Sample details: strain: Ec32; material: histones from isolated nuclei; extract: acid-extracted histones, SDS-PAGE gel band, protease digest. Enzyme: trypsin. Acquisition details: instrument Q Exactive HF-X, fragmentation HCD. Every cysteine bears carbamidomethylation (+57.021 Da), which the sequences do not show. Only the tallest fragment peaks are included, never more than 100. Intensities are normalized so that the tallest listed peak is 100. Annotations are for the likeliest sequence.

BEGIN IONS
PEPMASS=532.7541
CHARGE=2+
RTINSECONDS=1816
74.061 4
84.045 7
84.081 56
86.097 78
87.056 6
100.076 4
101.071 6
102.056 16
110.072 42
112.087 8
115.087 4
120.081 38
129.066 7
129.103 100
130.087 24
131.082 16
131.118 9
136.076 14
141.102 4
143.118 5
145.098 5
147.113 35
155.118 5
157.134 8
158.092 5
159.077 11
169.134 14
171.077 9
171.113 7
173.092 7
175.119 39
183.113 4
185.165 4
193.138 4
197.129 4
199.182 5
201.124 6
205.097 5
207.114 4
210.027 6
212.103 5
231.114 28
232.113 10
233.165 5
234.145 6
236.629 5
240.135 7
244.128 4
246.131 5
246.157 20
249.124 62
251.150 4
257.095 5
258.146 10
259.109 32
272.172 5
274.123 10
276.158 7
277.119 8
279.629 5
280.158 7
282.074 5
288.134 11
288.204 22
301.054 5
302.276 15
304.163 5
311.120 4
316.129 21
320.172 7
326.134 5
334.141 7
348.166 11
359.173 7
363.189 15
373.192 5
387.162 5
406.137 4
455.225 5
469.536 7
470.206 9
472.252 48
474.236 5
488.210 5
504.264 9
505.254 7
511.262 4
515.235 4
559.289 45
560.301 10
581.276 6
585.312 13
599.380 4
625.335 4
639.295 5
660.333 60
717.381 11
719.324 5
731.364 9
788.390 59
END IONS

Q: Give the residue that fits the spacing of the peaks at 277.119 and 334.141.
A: The residue mass of glycine (G) is 57.021, which matches the gap of 57.022.

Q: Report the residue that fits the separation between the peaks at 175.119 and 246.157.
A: Between the peaks lies a gap of 71.038, matching alanine (A), for which the residue mass is 71.037.

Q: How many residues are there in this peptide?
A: It has 10 residues.

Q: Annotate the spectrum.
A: 175.119 y(1) +R; 246.157 y(2) +A; 472.252 y(4) +PE; 559.289 y(5) +S; 660.333 y(6) +T; 731.364 y(7) +A; 788.390 y(8) +G; 277.119 b(2) +EF; 334.141 b(3) +G; 158.092 y(1)-NH3; 455.225 y(4)-NH3; 259.109 b(2)-H2O; 316.129 b(3)-H2O; 488.210 b(5)-H2O; 102.056 a(1); 249.124 a(2); 74.061 imm(T); 84.045 imm(E-H2O); 112.087 imm(R-NH3); 120.081 imm(F)

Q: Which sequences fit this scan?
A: EFGATSPEAR
How sure: 99%
Could also be: none in contention